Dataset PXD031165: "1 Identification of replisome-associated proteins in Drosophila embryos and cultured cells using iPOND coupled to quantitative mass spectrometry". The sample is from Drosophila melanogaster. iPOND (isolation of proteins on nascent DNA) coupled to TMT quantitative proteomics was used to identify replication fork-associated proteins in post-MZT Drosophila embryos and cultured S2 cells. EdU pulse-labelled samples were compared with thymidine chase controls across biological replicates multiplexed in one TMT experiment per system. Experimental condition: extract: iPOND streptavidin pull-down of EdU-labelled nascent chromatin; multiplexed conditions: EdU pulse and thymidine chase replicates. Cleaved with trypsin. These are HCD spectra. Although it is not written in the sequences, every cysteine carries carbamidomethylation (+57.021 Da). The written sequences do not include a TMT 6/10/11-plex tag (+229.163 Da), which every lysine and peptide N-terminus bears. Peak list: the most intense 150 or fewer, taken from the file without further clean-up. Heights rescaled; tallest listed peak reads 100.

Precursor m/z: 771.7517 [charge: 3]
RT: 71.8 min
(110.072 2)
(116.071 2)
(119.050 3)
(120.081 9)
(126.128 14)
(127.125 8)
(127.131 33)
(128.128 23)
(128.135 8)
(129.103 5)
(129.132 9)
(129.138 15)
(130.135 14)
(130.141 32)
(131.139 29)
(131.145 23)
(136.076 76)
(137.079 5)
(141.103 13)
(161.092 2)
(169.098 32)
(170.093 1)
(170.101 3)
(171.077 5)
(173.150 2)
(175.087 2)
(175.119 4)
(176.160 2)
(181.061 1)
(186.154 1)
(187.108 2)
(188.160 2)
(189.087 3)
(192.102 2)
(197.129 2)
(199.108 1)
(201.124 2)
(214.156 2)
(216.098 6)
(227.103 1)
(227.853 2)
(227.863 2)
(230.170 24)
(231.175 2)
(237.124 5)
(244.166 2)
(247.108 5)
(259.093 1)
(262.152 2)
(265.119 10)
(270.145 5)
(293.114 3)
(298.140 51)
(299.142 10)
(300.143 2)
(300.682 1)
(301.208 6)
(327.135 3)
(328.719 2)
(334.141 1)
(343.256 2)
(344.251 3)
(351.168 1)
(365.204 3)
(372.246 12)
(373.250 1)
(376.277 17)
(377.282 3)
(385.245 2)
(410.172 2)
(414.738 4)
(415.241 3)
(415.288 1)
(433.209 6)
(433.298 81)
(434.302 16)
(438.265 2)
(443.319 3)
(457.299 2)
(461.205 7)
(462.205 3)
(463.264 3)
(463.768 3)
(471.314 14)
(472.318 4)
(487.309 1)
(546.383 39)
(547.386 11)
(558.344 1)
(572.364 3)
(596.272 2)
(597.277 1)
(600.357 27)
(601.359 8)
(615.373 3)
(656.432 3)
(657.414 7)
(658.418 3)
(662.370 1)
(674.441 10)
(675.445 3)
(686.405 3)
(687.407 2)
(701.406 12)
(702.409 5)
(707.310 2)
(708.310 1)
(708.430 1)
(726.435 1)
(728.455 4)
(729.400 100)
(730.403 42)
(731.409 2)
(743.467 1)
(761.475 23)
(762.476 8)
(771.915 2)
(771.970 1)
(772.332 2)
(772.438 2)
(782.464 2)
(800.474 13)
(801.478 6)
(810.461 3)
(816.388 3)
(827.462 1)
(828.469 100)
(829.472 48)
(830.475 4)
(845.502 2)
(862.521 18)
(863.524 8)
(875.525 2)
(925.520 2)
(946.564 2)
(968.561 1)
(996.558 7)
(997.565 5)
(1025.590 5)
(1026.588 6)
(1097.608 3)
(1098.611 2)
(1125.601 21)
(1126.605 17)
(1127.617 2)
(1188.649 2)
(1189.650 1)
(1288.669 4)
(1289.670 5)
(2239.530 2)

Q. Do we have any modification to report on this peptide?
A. No modifications to list.

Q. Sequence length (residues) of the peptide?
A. 17 residues.

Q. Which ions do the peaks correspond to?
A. 828.469 b6+, 729.400 b5+, 433.298 y2+, 136.076 Y immonium, 298.140 int(PAE), 829.472 b6+ isotope, 730.403 b5+ isotope, 546.383 y3+, 127.131 reporter ion, 130.141 reporter ion, 169.098 int(PA), 131.139 reporter ion, 600.357 b4+, 230.170 cleaved tag, 761.475 y5+, 131.145 reporter ion, 128.128 reporter ion, 1125.601 b9+, 862.521 y6+, 1126.605 b9+ isotope, 376.277 y1+, 434.302 y2+ isotope, 129.138 reporter ion, 471.314 b3+, 126.128 reporter ion, 130.135 reporter ion, 800.474 a6+, 141.103 int(PA-CO), 372.246 b2+, 701.406 a5+, 547.386 y3+ isotope, 299.142 int(YY-CO), 674.441 y4+, 265.119 int(YT), 129.132 reporter ion, 863.524 y6+ isotope, 128.135 reporter ion, 601.359 b4+ isotope, 762.476 y5+ isotope, 127.125 reporter ion, 461.205 int(PAEY), 996.558 b8+, 657.414 y4-NH3+, 801.478 a6+ isotope, 301.208 b1+, 216.098 int(SQ), 1026.588 y7+ isotope, 702.409 a5+ isotope, 1289.670 b10+ isotope, 1025.590 y7+, 247.108 int(YT-H2O), 997.565 b8+ isotope, 171.077 int(TS-H2O), 137.079 Y immonium isotope, 237.124 int(YT-CO), 1288.669 b10+, 830.475 b6+ 2nd isotope, 472.318 b3+ isotope, 462.205 int(PAEY) isotope, 675.445 y4+ isotope, 189.087 int(TS), 293.114 int(EY), 810.461 b6-H2O+, 170.101 int(PA) isotope, 327.135 int(YY), 377.282 y1+ isotope, 443.319 a3+, 1097.608 a9+, 656.432 y4-H2O+, 658.418 y4-NH3+ isotope, 344.251 a2+, 572.364 a4+, 925.520 b7+, 731.409 b5+ 2nd isotope, 197.129 int(VP), 300.143 int(YY-CO) isotope, 231.175 cleaved tag isotope, 1098.611 a9+ isotope, 1127.617 b9+ 2nd isotope, 845.502 y6-NH3+, 161.092 int(TS-CO), 1188.649 y8+, 968.561 a8+, 259.093 int(EE), 1189.650 y8+ isotope, 373.250 b2+ isotope, 415.288 y2-H2O+, 743.467 y5-H2O+

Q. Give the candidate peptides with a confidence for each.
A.
- AAVEEVPAEYYTSQLGK: 0.99